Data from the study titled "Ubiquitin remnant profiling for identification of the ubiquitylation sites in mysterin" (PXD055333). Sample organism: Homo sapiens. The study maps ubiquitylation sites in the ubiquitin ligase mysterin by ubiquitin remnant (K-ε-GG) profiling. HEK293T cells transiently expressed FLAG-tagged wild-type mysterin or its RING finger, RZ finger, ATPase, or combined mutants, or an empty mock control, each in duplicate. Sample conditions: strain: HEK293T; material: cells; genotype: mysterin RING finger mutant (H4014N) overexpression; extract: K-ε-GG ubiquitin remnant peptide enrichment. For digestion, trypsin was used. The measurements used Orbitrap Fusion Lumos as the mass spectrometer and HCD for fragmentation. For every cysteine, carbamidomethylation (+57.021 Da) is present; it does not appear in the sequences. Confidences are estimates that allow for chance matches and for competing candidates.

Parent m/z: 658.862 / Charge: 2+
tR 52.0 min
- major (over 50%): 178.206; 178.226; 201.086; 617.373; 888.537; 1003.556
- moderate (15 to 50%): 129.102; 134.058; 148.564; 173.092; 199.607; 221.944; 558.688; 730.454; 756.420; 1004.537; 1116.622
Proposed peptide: AELDGTILK[GG]SR [secure, 99%]
Mods: a diglycine remnant of ubiquitin on K9
Monoisotopic mass: 1315.7096 Da
Share of listed intensity explained: 51%
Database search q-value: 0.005
Protein match: Paraspeckle component 1 (PSPC1, Q8WXF1)
Ion assignments: 888.54 -> y(7)+ | 1003.56 -> y(8)+ | 617.37 -> y(4)+ | 201.09 -> b(2)+ | 1116.62 -> y(9)+ | 730.45 -> y(5)+ | 173.09 -> a(2)+